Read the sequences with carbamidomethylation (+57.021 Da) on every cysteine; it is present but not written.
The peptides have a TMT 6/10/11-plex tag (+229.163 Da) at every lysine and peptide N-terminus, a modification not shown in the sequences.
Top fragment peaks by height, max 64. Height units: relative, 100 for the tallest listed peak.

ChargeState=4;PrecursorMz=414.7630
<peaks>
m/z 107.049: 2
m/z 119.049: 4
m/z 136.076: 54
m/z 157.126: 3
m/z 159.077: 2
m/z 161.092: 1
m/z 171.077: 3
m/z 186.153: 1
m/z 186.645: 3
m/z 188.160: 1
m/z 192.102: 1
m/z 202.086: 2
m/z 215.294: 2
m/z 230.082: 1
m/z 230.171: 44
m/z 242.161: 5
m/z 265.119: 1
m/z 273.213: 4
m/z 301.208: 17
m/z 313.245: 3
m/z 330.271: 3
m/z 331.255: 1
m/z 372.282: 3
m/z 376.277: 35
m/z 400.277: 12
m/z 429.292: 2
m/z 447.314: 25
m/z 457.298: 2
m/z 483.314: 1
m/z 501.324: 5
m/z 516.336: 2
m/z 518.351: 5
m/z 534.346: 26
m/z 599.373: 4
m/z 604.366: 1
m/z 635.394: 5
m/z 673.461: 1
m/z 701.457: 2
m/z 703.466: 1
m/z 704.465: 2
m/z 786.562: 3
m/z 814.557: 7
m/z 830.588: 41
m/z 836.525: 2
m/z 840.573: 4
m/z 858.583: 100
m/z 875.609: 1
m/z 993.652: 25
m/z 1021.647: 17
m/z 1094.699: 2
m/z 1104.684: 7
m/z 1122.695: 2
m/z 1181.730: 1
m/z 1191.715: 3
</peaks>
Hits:
1. AVTKYTSAK: 0.99
Modified residues: only the fixed ones
Intensity explained: 86%
Neutral mass: 1655.023 Da
Order not fixed by the main ion series: none
Fragment assignments: imm. Y 136.076, internal-SA 159.077, tag ion 230.171, internal-YT 265.119, a_1 273.213, b_1 301.208, a_2 372.282, y_1 376.277, b_2 400.277, y_2 447.314, b_3-H2O 483.314, b_3 501.324, y_3-H2O 516.336, y_3 534.346, y_4 635.394, a_4 830.588, b_4-H2O 840.573, b_4 858.583, a_5 993.652, b_5 1021.647, a_6 1094.699, b_6-H2O 1104.684, b_6 1122.695, b_7-H2O 1191.715

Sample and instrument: The sample analysed here came from Homo sapiens. Sample conditions: strain: iPSC line with NKX2-1 GFP and SFTPC tdTomato reporters; material: iPSC-derived alveolar epithelial type 2 cells; genotype: doxycycline-inducible KRAS G12D in AAVS1; extract: whole proteome; tmt mix: doxycycline vs vehicle. The digest was prepared with trypsin. Instrument of acquisition: Q Exactive HF-X. Fragment m/z values are singly charged equivalents where a charge could be assigned, and as recorded otherwise.